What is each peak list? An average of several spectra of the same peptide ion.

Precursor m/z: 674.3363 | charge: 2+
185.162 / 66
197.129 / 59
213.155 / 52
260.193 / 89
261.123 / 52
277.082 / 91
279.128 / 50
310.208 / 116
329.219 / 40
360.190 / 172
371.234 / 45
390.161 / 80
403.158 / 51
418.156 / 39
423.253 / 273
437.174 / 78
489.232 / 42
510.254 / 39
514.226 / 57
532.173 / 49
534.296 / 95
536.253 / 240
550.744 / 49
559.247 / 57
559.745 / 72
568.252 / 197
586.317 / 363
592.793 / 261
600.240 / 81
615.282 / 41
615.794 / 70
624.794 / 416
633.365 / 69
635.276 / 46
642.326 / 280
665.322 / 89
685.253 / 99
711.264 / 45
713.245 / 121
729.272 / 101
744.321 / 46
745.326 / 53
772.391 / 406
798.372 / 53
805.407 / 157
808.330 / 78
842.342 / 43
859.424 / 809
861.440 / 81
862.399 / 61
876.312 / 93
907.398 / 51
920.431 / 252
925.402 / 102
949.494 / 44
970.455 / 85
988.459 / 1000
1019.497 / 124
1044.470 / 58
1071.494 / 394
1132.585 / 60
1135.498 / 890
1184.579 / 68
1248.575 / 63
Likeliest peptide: VLM[+15.9949]ESWYYLK
Posterior probability: 99%
Chemical formula: C65H94N12O17S | Bonds covered: 8 of 9 | Protein's organism: Zea mays
Peak assignments:
185.162 / 66 "a2"
197.129 / 59 "?"
213.155 / 52 "b2"
260.193 / 89 "y2"
261.123 / 52 "internal-LM[+15.9949]"
277.082 / 91 "internal-M[+15.9949]E"
279.128 / 50 "?"
310.208 / 116 "?"
329.219 / 40 "?"
360.190 / 172 "b3"
371.234 / 45 "?"
390.161 / 80 "internal-LM[+15.9949]E"
403.158 / 51 "internal-ESW"
418.156 / 39 "?"
423.253 / 273 "y3"
437.174 / 78 "internal-SWY"
489.232 / 42 "b4"
510.254 / 39 "?"
514.226 / 57 "?"
532.173 / 49 "?"
534.296 / 95 "?"
536.253 / 240 "y8-CH4SO 2+"
550.744 / 49 "?"
559.247 / 57 "y8-H2O 2+"
559.745 / 72 "y8-NH3 2+"
568.252 / 197 "y8 2+"
586.317 / 363 "y4"
592.793 / 261 "y9-CH4SO 2+"
600.240 / 81 "internal-SWYY"
615.282 / 41 "?"
615.794 / 70 "y9-H2O 2+"
624.794 / 416 "y9 2+"
633.365 / 69 "?"
635.276 / 46 "?"
642.326 / 280 "precursor-CH4SO 2+"
665.322 / 89 "precursor-H2O 2+"
685.253 / 99 "?"
711.264 / 45 "?"
713.245 / 121 "?"
729.272 / 101 "?"
744.321 / 46 "b6-H2O"
745.326 / 53 "?"
772.391 / 406 "y5"
798.372 / 53 "?"
805.407 / 157 "?"
808.330 / 78 "?"
842.342 / 43 "?"
859.424 / 809 "y6"
861.440 / 81 "?"
862.399 / 61 "?"
876.312 / 93 "?"
907.398 / 51 "b7-H2O"
920.431 / 252 "?"
925.402 / 102 "b7"
949.494 / 44 "?"
970.455 / 85 "y7-H2O"
988.459 / 1000 "y7"
1019.497 / 124 "?"
1044.470 / 58 "?"
1071.494 / 394 "y8-CH4SO"
1132.585 / 60 "?"
1135.498 / 890 "y8"
1184.579 / 68 "y9-CH4SO"
1248.575 / 63 "y9"

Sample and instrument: Sample: Zea mays. Spectra were acquired by CID fragmentation.